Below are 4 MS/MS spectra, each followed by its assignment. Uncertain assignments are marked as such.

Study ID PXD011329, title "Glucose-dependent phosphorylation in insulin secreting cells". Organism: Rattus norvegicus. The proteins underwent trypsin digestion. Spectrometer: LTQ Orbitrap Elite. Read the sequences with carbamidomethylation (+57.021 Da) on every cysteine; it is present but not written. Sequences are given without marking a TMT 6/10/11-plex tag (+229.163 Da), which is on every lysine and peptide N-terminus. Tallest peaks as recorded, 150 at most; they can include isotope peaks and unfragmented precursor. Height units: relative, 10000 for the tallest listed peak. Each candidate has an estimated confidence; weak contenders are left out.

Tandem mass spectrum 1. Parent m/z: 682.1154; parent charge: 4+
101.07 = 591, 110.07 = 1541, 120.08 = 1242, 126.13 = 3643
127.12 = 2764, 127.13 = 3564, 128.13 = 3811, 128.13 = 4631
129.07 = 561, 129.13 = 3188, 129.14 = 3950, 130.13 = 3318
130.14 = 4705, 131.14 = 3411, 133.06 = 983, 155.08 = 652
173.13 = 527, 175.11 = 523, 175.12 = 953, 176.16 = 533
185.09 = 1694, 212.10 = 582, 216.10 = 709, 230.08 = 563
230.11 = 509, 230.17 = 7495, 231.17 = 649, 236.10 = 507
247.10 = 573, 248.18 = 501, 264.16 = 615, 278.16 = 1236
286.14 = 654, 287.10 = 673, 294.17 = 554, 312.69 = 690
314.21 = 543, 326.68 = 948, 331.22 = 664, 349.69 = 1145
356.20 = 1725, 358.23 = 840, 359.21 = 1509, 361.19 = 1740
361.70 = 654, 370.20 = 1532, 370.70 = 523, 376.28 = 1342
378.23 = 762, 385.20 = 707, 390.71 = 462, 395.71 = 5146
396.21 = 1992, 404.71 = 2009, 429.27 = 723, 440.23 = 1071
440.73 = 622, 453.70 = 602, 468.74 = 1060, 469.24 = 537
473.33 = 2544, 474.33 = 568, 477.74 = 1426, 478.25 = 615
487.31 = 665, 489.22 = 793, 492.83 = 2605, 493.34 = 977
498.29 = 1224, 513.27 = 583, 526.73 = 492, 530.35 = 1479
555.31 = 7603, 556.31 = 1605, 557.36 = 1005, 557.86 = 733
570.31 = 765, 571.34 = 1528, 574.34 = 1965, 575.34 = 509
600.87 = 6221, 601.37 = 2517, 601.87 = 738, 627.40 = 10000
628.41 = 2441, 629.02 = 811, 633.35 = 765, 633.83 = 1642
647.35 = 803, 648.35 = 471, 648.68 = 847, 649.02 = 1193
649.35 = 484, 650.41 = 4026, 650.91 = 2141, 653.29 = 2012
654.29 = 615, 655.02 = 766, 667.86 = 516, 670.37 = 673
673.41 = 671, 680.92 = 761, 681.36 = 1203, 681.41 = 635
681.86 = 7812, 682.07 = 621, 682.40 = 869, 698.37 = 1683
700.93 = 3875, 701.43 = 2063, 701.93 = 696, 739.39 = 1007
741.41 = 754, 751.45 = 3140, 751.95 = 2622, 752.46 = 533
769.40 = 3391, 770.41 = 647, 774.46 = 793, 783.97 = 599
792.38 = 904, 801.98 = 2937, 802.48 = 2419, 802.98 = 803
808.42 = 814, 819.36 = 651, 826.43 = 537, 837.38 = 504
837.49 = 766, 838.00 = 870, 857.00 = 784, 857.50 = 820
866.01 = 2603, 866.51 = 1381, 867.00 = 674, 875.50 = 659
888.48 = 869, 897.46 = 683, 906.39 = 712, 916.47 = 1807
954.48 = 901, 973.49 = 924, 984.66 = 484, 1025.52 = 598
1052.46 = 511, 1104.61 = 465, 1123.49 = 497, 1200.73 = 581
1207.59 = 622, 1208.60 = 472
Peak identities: 376.28 = y1 +K; 473.33 = y2 +P; 530.35 = y3 +G; 627.40 = y4 +P; 314.21 = y4^2; 984.66 = y5 +K; 492.83 = y5^2; 557.36 = y6^2 +E; 1200.73 = y7 +S; 600.87 = y7^2; 650.41 = y8^2 +V; 700.93 = y9^2 +T; 751.45 = y10^2 +T; 801.98 = y11^2 +T; 837.49 = y12^2 +A; 866.01 = y13^2 +G; 358.23 = b1 +Q; 429.27 = b2 +A; 653.29 = b4 +S[Phospho]G; 837.38 = b6 +PS; 1052.46 = b9 +SAG; 1123.49 = b10 +A; 857.00 = y13-18^2; 498.29 = b3-98; 555.31 = b4-98; 739.39 = b6-98; 819.36 = b6-18; 826.43 = b7-98; 906.39 = b7-18; 897.46 = b8-98; 954.48 = b9-98; 1025.52 = b10-98; 129.07 = AG internal; 155.08 = GP internal; 185.09 = PS internal; 212.10 = GAT-18 internal; 216.10 = SAG internal; 230.11 = GAT internal; 487.31 = EK internal; 574.34 = SEK internal; 673.41 = VSEK internal; 101.07 = Imm-Q; 230.17 = cleaved tag; 126.13 = reporter ion; 127.12 = reporter ion; 127.13 = reporter ion; 128.13 = reporter ion; 128.13 = reporter ion; 129.13 = reporter ion; 129.14 = reporter ion; 130.13 = reporter ion; 130.14 = reporter ion; 131.14 = reporter ion; 231.17 = cleaved tag M+1; 474.33 = y2 M+1; 493.34 = y5^2 M+1; 556.31 = b4-98 M+1; 557.86 = y6^2 M+1; 575.34 = SEK internal M+1; 601.37 = y7^2 M+1; 601.87 = y7^2 M+2; 628.41 = y4 M+1; 650.91 = y8^2 M+1; 654.29 = b4 M+1; 701.43 = y9^2 M+1; 701.93 = y9^2 M+2; 751.95 = y10^2 M+1; 752.46 = y10^2 M+2; 802.48 = y11^2 M+1; 802.98 = y11^2 M+2; 838.00 = y12^2 M+1; 857.50 = y13-18^2 M+1; 866.51 = y13^2 M+1
Best hit: QAS[Phospho]GPSSAGATTTVSEKPGPK [near certain]

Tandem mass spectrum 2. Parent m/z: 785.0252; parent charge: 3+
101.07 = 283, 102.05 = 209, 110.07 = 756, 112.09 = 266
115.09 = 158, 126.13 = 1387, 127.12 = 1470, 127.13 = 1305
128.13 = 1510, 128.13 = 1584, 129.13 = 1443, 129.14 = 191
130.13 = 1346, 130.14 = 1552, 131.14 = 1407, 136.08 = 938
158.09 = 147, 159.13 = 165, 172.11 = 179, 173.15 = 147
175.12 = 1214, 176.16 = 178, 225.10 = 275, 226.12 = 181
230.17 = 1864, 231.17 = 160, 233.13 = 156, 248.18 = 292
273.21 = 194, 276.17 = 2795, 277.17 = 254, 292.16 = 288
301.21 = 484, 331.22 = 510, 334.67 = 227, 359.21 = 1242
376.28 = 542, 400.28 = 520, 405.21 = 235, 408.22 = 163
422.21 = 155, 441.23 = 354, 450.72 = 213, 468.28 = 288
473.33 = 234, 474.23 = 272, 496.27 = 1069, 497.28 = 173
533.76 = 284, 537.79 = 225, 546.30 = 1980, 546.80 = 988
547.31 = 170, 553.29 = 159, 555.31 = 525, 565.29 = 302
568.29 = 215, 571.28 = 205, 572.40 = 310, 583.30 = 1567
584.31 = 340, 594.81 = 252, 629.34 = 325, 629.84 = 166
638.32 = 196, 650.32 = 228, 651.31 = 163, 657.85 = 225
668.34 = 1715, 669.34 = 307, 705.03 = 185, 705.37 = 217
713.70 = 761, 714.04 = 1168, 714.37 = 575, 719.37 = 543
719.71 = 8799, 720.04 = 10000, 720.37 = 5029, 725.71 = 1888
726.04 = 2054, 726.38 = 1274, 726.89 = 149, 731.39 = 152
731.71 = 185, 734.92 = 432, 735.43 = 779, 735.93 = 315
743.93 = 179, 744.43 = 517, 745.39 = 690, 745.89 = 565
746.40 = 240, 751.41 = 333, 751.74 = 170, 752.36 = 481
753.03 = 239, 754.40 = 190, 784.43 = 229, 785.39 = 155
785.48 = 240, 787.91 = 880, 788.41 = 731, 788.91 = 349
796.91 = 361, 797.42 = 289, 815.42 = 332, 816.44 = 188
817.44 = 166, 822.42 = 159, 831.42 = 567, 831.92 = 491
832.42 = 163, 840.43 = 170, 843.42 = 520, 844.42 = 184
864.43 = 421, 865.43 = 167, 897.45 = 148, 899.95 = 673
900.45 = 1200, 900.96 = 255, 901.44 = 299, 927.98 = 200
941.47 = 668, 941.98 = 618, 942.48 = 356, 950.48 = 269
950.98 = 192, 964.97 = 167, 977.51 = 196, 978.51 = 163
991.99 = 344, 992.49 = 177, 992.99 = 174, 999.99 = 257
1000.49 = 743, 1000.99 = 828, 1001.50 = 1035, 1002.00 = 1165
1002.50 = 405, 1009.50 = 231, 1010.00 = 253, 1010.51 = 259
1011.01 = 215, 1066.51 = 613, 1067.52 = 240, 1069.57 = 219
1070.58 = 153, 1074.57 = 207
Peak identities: 175.12 = y1 +R; 276.17 = y2 +T; 405.21 = y3 +E; 359.21 = b1 +E; 496.27 = b2 +H; 583.30 = b3 +S; 292.16 = b3^2; 843.42 = b5 +PY; 422.21 = b5^2; 900.45 = b6 +G; 450.72 = b6^2; 158.09 = y1-17; 474.23 = y4-98; 571.28 = y5-98; 668.34 = y6-98; 334.67 = y6-98^2; 441.23 = y8-98^2; 546.30 = y10-98^2; 565.29 = b3-18; 1066.51 = b8-98; 533.76 = b8-98^2; 745.39 = b12-98^2; 331.22 = a1; 468.28 = a2; 555.31 = a3; 815.42 = a5; 752.36 = precursor-98^3; 102.05 = Imm-E; 110.07 = Imm-H; 112.09 = Imm-R-17; 136.08 = Imm-Y; 230.17 = cleaved tag; 126.13 = reporter ion; 127.12 = reporter ion; 127.13 = reporter ion; 128.13 = reporter ion; 128.13 = reporter ion; 129.13 = reporter ion; 129.14 = reporter ion; 130.13 = reporter ion; 130.14 = reporter ion; 131.14 = reporter ion; 231.17 = cleaved tag M+1; 277.17 = y2 M+1; 497.28 = b2 M+1; 546.80 = y10-98^2 M+1; 547.31 = y10-98^2 M+2; 584.31 = b3 M+1; 669.34 = y6-98 M+1; 745.89 = b12-98^2 M+1; 746.40 = b12-98^2 M+2; 844.42 = b5 M+1; 901.44 = b6 M+1; 1067.52 = b8-98 M+1
Best hit: EHSPYGPS[Phospho]PLGRPPS[Phospho]ETR [near certain]

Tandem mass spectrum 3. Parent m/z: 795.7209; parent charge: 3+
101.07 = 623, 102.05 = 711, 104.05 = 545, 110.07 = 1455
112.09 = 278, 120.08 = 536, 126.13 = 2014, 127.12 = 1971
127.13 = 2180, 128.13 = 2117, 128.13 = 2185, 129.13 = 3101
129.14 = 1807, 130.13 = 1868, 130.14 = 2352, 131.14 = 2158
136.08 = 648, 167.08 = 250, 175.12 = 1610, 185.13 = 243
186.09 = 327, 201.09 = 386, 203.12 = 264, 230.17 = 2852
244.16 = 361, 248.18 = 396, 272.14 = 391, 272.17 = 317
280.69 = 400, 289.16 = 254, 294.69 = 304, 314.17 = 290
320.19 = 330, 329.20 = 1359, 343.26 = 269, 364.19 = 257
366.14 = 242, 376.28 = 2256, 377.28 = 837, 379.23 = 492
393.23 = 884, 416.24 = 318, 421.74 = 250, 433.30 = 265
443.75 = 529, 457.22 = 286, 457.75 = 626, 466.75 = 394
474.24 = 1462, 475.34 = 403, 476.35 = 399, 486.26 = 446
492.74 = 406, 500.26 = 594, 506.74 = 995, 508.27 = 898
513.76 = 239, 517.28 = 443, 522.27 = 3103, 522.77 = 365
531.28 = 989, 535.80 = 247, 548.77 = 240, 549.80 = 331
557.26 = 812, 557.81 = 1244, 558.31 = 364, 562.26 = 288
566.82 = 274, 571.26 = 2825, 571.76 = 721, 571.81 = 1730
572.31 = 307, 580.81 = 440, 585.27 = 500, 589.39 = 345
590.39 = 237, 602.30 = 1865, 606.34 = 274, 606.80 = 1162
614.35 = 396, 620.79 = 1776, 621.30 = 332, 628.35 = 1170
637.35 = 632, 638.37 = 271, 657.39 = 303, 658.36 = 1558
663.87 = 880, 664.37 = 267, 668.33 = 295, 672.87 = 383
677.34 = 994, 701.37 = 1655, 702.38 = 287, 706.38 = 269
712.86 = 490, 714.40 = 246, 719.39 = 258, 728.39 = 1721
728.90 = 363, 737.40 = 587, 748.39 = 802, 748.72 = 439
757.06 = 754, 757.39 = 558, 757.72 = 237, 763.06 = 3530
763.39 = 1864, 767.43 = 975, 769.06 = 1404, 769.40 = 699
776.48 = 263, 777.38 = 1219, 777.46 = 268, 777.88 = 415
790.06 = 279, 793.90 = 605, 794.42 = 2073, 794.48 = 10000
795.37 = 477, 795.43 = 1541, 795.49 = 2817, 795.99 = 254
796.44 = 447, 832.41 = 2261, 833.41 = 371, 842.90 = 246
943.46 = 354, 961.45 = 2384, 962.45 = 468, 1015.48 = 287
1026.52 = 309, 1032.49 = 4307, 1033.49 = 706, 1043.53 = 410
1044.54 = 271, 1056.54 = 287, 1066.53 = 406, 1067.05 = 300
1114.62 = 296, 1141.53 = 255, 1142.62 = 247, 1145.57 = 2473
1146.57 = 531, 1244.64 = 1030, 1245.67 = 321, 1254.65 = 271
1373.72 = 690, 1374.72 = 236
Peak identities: 175.12 = y1 +R; 289.16 = y2 +N; 474.24 = y4 +GQ; 602.30 = y5 +Q; 701.37 = y6 +V; 832.41 = y7 +M; 961.45 = y8 +E; 1032.49 = y9 +A; 1145.57 = y10 +L; 1244.64 = y11 +V; 244.16 = b2^2 +TR; 294.69 = b3^2 +T; 506.74 = b6^2 +S[Phospho]QE; 571.26 = b7^2 +E; 620.79 = b8^2 +V; 677.34 = b9^2 +L; 712.86 = b10^2 +A; 842.90 = b12^2 +EM; 272.14 = y2-17; 457.22 = y4-17; 585.27 = y5-17; 657.39 = b4-98; 329.20 = b4-98^2; 393.23 = b5-98^2; 457.75 = b6-98^2; 1043.53 = b7-98; 522.27 = b7-98^2; 562.26 = b7-18^2; 571.81 = b8-98^2; 628.35 = b9-98^2; 668.33 = b9-18^2; 663.87 = b10-98^2; 728.39 = b11-98^2; 793.90 = b12-98^2; 763.06 = precursor-98^3; 185.13 = LA internal; 186.09 = QG internal; 201.09 = AE internal; 314.17 = LAE internal; 101.07 = Imm-Q; 102.05 = Imm-E; 104.05 = Imm-M; 112.09 = Imm-R-17; 230.17 = cleaved tag; 126.13 = reporter ion; 127.12 = reporter ion; 127.13 = reporter ion; 128.13 = reporter ion; 128.13 = reporter ion; 129.13 = reporter ion; 129.14 = reporter ion; 130.13 = reporter ion; 130.14 = reporter ion; 131.14 = reporter ion; 522.77 = b7-98^2 M+1; 571.76 = b7^2 M+1; 572.31 = b8-98^2 M+1; 664.37 = b10-98^2 M+1; 702.38 = y6 M+1; 763.39 = precursor-98^3 M+1; 833.41 = y7 M+1; 962.45 = y8 M+1; 1033.49 = y9 M+1; 1044.54 = b7-98 M+1; 1146.57 = y10 M+1
Best hit: TRTS[Phospho]QEEVLAEMVQGQNR [likely]; else T[Phospho]RTSQEEVLAEMVQGQNR [long shot]; else TRT[Phospho]SQEEVLAEMVQGQNR [long shot]

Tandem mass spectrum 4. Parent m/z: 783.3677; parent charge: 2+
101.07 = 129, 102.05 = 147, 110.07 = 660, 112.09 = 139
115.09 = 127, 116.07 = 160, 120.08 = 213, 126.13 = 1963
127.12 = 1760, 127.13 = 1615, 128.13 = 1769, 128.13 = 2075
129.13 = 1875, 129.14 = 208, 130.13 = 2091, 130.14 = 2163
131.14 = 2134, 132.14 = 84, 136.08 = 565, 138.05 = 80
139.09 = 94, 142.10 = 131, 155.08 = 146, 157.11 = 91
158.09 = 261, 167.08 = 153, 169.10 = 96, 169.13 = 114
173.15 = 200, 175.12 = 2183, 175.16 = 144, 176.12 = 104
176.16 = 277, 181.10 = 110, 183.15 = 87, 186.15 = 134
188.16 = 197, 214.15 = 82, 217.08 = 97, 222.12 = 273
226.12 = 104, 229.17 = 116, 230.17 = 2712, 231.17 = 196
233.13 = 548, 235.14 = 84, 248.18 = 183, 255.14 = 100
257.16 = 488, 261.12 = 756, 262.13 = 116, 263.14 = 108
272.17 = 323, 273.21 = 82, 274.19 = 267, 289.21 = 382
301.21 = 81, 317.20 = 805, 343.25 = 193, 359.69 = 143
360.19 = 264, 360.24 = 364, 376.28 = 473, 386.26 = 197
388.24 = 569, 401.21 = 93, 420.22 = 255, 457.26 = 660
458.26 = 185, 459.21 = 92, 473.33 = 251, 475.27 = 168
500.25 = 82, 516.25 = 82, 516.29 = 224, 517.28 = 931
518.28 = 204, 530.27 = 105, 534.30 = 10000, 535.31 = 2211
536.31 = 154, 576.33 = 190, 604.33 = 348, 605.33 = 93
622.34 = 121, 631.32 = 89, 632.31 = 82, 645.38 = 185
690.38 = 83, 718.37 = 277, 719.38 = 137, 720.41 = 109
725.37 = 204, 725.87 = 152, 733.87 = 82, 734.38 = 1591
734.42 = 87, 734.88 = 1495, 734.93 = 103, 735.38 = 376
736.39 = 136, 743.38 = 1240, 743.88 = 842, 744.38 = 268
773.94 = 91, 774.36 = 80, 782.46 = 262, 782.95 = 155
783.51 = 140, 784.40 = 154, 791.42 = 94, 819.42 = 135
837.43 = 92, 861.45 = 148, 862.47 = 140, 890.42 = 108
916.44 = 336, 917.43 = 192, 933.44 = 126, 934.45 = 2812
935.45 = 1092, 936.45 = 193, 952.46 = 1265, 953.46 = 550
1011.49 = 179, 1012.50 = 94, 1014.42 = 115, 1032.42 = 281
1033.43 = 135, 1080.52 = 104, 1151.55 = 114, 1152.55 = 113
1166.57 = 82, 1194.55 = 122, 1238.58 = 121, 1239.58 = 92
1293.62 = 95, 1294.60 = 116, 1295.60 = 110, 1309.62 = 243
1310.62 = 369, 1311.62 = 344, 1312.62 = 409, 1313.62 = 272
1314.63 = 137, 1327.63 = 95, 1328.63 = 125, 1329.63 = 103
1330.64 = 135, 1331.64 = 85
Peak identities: 175.12 = y1 +R; 274.19 = y2 +V; 534.30 = y4 +PY; 1011.49 = y8; 317.20 = b1 +S; 388.24 = b2 +A; 1032.42 = b7; 157.11 = y1-18; 158.09 = y1-17; 257.16 = y2-17; 420.22 = y3-17; 516.29 = y4-18; 517.28 = y4-17; 631.32 = y5-18; 632.31 = y5-17; 1080.52 = y9-98; 1151.55 = y10-98; 457.26 = b3-98; 604.33 = b4-98; 718.37 = b5-98; 819.42 = b6-98; 934.45 = b7-98; 1014.42 = b7-18; 289.21 = a1; 360.24 = a2; 734.38 = precursor-98^2; 774.36 = precursor-18^2; 217.08 = TD internal; 233.13 = PY-28 internal; 235.14 = YV-28 internal; 261.12 = PY internal; 263.14 = YV internal; 360.19 = PYV internal; 112.09 = Imm-R-17; 120.08 = Imm-F; 136.08 = Imm-Y; 230.17 = cleaved tag; 126.13 = reporter ion; 127.12 = reporter ion; 127.13 = reporter ion; 128.13 = reporter ion; 128.13 = reporter ion; 129.13 = reporter ion; 129.14 = reporter ion; 130.13 = reporter ion; 130.14 = reporter ion; 131.14 = reporter ion; 132.14 = reporter ion M+1; 176.12 = y1 M+1; 231.17 = cleaved tag M+1; 262.13 = PY internal M+1; 518.28 = y4-17 M+1; 535.31 = y4 M+1; 536.31 = y4 M+2; 605.33 = b4-98 M+1; 719.38 = b5-98 M+1; 734.88 = precursor-98^2 M+1; 735.38 = precursor-98^2 M+2; 935.45 = b7-98 M+1; 936.45 = b7-98 M+2; 1012.50 = y8 M+1; 1033.43 = b7 M+1; 1152.55 = y10-98 M+1
Best hit: SAS[Phospho]FNTDPYVR [very likely]; else SASFNT[Phospho]DPYVR [long shot]